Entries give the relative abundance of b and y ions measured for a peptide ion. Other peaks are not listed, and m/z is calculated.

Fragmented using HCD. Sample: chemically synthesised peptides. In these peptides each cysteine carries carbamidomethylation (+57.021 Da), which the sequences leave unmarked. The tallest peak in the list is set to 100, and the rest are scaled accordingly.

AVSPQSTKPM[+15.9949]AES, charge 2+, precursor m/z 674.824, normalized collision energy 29
picco 106.050: 2 y1
picco 171.113: 26 b2
picco 258.145: 12 b3
picco 306.130: 2 y3
picco 497.729: 3 y9++
picco 546.255: 100 y10++
picco 550.218: 22 y5
picco 557.782: 4 b11++
picco 589.772: 25 y11++
picco 678.313: 7 y6
picco 779.360: 9 y7
picco 866.392: 35 y8
picco 994.451: 9 y9
picco 1091.504: 22 y10
picco 1114.556: 3 b11
picco 1178.536: 8 y11

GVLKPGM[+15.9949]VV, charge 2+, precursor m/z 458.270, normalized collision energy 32
picco 118.086: 35 y1
picco 157.097: 55 b2
picco 217.155: 28 y2
picco 270.181: 12 b3
picco 350.197: 10 b7++
picco 364.190: 4 y3
picco 398.276: 3 b4
picco 518.264: 100 y5
picco 552.350: 23 b6
picco 646.359: 39 y6
picco 699.386: 65 b7
picco 759.443: 53 y7
picco 798.454: 19 b8

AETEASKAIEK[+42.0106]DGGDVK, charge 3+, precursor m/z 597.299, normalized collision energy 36
picco 147.113: 57 y1
picco 201.087: 100 b2
picco 246.181: 94 y2
picco 302.135: 31 b3
picco 361.208: 6 y3
picco 418.230: 6 y4
picco 451.235: 2 b9++
picco 475.251: 61 y5
picco 590.278: 61 y6
picco 601.325: 19 y11++
picco 644.841: 26 y12++
picco 680.359: 40 y13++
picco 744.881: 17 y14++
picco 760.384: 51 y7
picco 788.378: 14 b8
picco 795.404: 30 y15++
picco 889.426: 58 y8
picco 1002.510: 56 y9
picco 1073.547: 74 y10
picco 1201.642: 9 y11
picco 1288.674: 12 y12
picco 1359.711: 6 y13

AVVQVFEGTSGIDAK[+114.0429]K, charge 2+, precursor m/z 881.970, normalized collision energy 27
picco 147.113: 5 y1
picco 171.113: 21 b2
picco 270.181: 19 b3
picco 389.251: 11 y2
picco 398.240: 40 b4
picco 460.288: 13 y3
picco 497.308: 28 b5
picco 560.286: 3 y10++
picco 575.315: 16 y4
picco 633.820: 3 y11++
picco 644.377: 8 b6
picco 683.354: 3 y12++
picco 688.399: 4 y5
picco 745.420: 16 y6
picco 747.383: 12 y13++
picco 773.419: 8 b7
picco 796.918: 17 y14++
picco 830.441: 2 b8
picco 832.452: 21 y7
picco 931.488: 3 b9
picco 933.500: 13 y8
picco 990.521: 57 y9
picco 1018.520: 2 b10
picco 1075.542: 3 b11
picco 1119.564: 43 y10
picco 1266.632: 100 y11
picco 1365.701: 37 y12
picco 1493.759: 8 y13

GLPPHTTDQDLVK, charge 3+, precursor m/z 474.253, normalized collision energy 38
picco 147.113: 100 y1
picco 171.113: 37 b2
picco 246.181: 53 y2
picco 359.265: 28 y3
picco 474.292: 19 y4
picco 528.770: 29 y9++
picco 577.296: 17 y10++
picco 602.351: 21 y5
picco 625.822: 18 y11++
picco 717.378: 16 y6
picco 818.425: 25 y7
picco 919.473: 48 y8
picco 1056.532: 13 y9
picco 1153.585: 7 y10

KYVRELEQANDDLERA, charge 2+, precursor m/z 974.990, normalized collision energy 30
picco 246.156: 33 y2
picco 488.283: 100 y4
picco 603.310: 83 y5
picco 918.504: 33 b7
picco 930.466: 50 b15++
picco 1031.475: 17 y9
picco 1346.670: 33 b11

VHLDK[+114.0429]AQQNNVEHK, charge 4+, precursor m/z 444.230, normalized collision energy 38
picco 147.113: 14 y1
picco 237.135: 100 b2
picco 256.645: 3 y4++
picco 284.172: 51 y2
picco 350.219: 29 b3
picco 354.195: 2 b5++
picco 389.714: 5 b6++
picco 413.214: 31 y3
picco 453.743: 3 b7++
picco 465.246: 22 b4
picco 512.283: 27 y4
picco 626.326: 13 y5
picco 707.383: 2 b5
picco 740.369: 12 y6
picco 778.421: 2 b6
picco 868.427: 6 y7
picco 1067.523: 3 y9

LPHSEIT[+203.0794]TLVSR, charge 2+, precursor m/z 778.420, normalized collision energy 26
picco 211.144: 2 b2
picco 348.203: 8 b3
picco 435.235: 1 b4
picco 564.278: 4 b5
picco 673.352: 100 y10++
picco 721.878: 11 y11++
picco 879.478: 2 y6
picco 992.562: 4 y7
picco 1121.605: 2 y8
picco 1208.637: 11 y9
picco 1345.696: 6 y10

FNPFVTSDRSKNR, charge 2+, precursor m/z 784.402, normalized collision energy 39
picco 175.119: 69 y1
picco 262.119: 90 b2
picco 289.162: 11 y2
picco 359.171: 24 b3
picco 417.257: 9 y3
picco 431.728: 4 y7++
picco 482.252: 6 y8++
picco 504.289: 28 y4
picco 506.240: 9 b4
picco 531.786: 4 y9++
picco 605.308: 7 b5
picco 653.847: 100 y11++
picco 660.390: 23 y5
picco 710.868: 23 y12++
picco 963.497: 7 y8
picco 1062.565: 7 y9
picco 1306.686: 4 y11
picco 1393.686: 9 b12

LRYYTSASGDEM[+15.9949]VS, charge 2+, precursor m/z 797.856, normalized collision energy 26
picco 205.118: 22 y2
picco 270.192: 8 b2
picco 352.154: 14 y3
picco 433.256: 2 b3
picco 481.196: 3 y4
picco 557.762: 14 b10++
picco 596.319: 20 b4
picco 622.283: 45 b11++
picco 653.245: 3 y6
picco 695.801: 100 b12++
picco 697.367: 21 b5
picco 740.277: 11 y7
picco 745.335: 23 b13++
picco 784.399: 13 b6
picco 811.314: 3 y8
picco 855.436: 43 b7
picco 898.346: 4 y9
picco 942.468: 28 b8
picco 999.489: 11 b9
picco 1114.516: 26 b10
picco 1243.559: 32 b11
picco 1390.594: 37 b12